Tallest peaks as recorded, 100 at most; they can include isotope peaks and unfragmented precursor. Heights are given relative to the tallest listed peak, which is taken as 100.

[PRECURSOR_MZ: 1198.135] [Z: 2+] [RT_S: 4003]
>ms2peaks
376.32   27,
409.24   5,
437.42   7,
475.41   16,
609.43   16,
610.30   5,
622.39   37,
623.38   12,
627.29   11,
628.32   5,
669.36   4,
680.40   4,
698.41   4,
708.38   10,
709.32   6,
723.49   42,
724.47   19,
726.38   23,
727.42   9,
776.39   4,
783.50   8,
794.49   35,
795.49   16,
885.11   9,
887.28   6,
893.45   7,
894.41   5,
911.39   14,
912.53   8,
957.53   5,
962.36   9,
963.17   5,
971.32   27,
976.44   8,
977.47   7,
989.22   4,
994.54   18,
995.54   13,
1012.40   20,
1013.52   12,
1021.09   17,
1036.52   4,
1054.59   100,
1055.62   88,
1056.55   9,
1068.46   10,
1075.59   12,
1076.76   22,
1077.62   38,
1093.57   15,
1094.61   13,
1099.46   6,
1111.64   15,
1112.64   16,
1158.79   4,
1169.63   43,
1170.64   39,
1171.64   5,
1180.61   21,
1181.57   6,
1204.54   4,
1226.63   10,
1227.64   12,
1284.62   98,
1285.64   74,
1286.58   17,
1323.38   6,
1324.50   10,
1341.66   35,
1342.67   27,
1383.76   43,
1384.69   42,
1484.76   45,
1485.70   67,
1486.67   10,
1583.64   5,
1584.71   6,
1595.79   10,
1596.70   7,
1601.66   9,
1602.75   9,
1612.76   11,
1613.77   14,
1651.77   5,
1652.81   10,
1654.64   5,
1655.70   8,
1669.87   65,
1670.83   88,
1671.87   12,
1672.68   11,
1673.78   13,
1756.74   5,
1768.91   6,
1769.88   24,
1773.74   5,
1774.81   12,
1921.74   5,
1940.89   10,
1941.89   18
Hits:
1. EILVGDVGQTVDDPYATFVK[+229.1629]	99%
Modified residues: a TMT 6/10/11-plex tag on K20
Explained intensity: 62%
Bonds covered: 15 of 19
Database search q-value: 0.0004
Protein match: Cofilin-1 (CFL1, P23528)
Taxon: Homo sapiens
Neutral mass: 2394.255 Da
Labelled peaks: 376.32 [y1], 475.41 [y2], 609.43 [b6-18], 622.39 [y3], 623.38 [y3+i], 627.29 [b6], 628.32 [b6+i], 698.41 [a7], 708.38 [b7-18], 723.49 [y4], 724.47 [y4+i], 726.38 [b7], 727.42 [b7+i], 776.39 [y5-18], 783.50 [b8], 794.49 [y5], 795.49 [y5+i], 885.11 [y14(2+)], 893.45 [b9-18], 911.39 [b9], 912.53 [b9+i], 957.53 [y6], 994.54 [b10-18], 1012.40 [b10], 1013.52 [b10+i], 1036.52 [y7-18], 1054.59 [y7], 1093.57 [b11-18], 1111.64 [b11], 1169.63 [y8], 1170.64 [y8+i], 1226.63 [b12], 1284.62 [y9], 1285.64 [y9+i], 1341.66 [b13], 1342.67 [b13+i], 1383.76 [y10], 1384.69 [y10+i], 1484.76 [y11], 1583.64 [b15-18], 1584.71 [b15-17], 1595.79 [y12-17], 1596.70 [y12-17+i], 1601.66 [b15], 1602.75 [b15+i], 1612.76 [y12], 1651.77 [y13-18], 1652.81 [y13-17], 1654.64 [b16-18], 1655.70 [b16-17], 1669.87 [y13], 1756.74 [b17-17], 1768.91 [y14], 1773.74 [b17], 1940.89 [y16]

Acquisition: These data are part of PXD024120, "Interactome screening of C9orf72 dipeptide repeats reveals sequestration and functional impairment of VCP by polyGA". Material from Homo sapiens was analysed. Sample details: strain: HEK293T; material: cells; extract: streptavidin pull-down of biotinylated proteins; mixed conditions: BioID2 alone, BioID2-polyGP, -polyGA, -polyPA, -polyGR, -polyPR, pools. The protein sample was treated with trypsin for digestion. Acquired on Orbitrap Fusion Lumos with CID. Expect fragment mass errors of up to 0.5 m/z.